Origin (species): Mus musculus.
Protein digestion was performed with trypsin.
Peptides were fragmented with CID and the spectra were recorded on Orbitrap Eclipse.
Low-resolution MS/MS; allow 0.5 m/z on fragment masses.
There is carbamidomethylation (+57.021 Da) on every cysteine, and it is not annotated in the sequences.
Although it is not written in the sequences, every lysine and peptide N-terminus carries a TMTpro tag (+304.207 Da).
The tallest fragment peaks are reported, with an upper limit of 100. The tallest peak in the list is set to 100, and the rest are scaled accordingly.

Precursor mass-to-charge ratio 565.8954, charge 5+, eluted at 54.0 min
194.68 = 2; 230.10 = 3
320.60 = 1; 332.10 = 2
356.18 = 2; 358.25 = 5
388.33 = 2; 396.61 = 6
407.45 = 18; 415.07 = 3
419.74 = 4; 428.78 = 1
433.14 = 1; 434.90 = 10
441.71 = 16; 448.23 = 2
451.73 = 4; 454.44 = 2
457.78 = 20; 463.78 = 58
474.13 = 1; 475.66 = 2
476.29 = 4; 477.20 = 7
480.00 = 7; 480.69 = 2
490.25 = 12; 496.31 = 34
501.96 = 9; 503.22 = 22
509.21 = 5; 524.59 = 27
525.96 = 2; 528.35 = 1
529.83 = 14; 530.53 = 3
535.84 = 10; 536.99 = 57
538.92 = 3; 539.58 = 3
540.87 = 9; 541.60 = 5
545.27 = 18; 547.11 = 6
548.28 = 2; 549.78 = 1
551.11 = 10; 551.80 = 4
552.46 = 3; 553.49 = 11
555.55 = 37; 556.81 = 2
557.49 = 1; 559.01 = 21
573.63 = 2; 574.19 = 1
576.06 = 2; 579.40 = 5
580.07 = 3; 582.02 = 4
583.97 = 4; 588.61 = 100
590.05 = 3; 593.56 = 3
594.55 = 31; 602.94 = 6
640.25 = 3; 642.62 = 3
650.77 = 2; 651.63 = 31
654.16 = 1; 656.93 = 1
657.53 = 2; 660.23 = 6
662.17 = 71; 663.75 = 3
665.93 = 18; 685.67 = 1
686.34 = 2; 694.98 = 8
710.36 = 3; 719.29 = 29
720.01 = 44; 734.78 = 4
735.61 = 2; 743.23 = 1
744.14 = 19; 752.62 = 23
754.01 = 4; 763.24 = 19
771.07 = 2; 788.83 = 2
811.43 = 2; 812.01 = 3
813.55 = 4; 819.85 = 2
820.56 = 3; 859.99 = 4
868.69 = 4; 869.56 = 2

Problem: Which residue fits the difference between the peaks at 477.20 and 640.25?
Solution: The step is 163.05; tyrosine (Y) has residue mass 163.06 and matches it.

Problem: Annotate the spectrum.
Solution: 813.55 (y7); 407.45 (y7^2); 524.59 (y9^2); 588.61 (y11^2); 662.17 (y12^2); 441.71 (y12^3); 719.29 (y13^2); 763.24 (y14^2); 477.20 (b2); 640.25 (b3); 536.99 (b4^2); 594.55 (b5^2); 651.63 (b6^2); 752.62 (b8^2)

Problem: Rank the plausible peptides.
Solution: GDYKDNSDFGAPHPQVQSVR
Reliability: 0.95

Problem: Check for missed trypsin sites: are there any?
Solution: 1; cleavage was missed after K4.